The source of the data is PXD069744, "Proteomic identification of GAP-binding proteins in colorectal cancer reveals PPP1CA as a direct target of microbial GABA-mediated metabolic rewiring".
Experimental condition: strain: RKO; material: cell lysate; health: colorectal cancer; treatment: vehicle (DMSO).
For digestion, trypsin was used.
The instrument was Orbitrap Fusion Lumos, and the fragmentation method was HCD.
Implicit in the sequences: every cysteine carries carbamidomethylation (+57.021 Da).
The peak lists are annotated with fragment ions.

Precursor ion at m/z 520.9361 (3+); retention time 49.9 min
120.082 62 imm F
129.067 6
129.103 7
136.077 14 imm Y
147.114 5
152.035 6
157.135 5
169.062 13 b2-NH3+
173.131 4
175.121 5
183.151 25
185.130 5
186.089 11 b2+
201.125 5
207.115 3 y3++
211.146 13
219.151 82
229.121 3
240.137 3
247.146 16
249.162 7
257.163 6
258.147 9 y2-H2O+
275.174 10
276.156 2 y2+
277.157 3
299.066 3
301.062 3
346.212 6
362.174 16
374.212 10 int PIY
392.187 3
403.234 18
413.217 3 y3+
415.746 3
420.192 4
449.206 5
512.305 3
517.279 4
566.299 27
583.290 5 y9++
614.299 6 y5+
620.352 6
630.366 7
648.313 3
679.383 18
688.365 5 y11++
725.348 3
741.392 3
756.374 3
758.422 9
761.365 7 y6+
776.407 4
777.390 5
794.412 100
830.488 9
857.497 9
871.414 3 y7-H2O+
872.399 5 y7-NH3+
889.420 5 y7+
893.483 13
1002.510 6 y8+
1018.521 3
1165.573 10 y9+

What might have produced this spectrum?
GQPIYIQFSNHKE
Conf.: 99%

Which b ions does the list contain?
b2.

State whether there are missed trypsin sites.
The peptide has 1, after K12.